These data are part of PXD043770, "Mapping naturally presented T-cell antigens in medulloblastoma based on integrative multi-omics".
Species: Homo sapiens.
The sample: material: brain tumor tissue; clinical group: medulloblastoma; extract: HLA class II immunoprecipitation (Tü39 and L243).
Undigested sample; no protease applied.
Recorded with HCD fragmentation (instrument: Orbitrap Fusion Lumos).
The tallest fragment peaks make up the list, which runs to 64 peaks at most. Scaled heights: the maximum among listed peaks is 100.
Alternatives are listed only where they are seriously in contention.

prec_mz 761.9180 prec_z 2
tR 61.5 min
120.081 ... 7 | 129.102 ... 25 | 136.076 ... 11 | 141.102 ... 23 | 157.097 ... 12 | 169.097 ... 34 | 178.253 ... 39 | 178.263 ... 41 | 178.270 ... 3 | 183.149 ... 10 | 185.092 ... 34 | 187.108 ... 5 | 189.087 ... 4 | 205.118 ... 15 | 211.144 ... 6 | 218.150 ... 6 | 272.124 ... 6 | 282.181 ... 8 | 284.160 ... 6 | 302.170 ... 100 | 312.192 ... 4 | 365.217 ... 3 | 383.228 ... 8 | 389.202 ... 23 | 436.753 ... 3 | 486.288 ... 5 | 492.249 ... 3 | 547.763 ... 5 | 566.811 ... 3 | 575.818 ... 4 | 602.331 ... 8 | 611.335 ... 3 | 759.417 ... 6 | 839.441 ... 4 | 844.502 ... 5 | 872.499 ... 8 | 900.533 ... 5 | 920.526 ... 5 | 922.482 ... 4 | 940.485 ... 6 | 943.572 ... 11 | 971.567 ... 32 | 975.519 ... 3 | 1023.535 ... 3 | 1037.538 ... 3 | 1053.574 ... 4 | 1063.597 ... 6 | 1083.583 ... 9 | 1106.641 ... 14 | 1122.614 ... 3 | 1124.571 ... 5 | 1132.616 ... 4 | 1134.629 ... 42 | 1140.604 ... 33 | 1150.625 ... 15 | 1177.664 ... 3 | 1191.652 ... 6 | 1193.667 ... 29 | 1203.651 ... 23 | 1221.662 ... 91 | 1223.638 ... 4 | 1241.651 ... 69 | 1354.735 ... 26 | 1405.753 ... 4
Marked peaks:
- y2, 205.118
- y3, 302.170
- y4, 389.202
- y8, 920.526
- y9, 1083.583
- y10, 1140.604
- y11, 1241.651
- y12, 1354.735
- b2, 169.097
- b3, 282.181
- b4, 383.228
- b7, 759.417
- b8, 872.499
- b8^2+, 436.753
- b9, 971.567
- b9^2+, 486.288
- b10, 1134.629
- b11, 1221.662
- b11^2+, 611.335
- b13, 1405.753
- y2-H2O, 187.108
- y3-H2O, 284.160
- y11-H2O, 1223.638
- b4-H2O, 365.217
- b11-H2O, 1203.651
- b11-H2O^2+, 602.331
- a2, 141.102
- a8, 844.502
- a9, 943.572
- a10, 1106.641
- a11, 1193.667
- int(SP-CO), 157.097
- int(PI-CO), 183.149
- int(SP), 185.092
- int(PI), 211.144
- int(SPS), 272.124
- int(PIT), 312.192
- imm Y, 136.076
Suggested sequence: APITGYRIVYSPSV (prob. 0.99)
Modifications: none
Theoretical neutral mass: 1521.8191 Da
Error: +1.5 ppm
Matched intensity: 78%
Bonds covered: 12 of 13
Protein match: Fibronectin (FN1, P02751)
Residues: 836-849
Taxon: Homo sapiens
Precursor neutral mass: 1521.821 Da
Order not shown by the fragments: A1-P2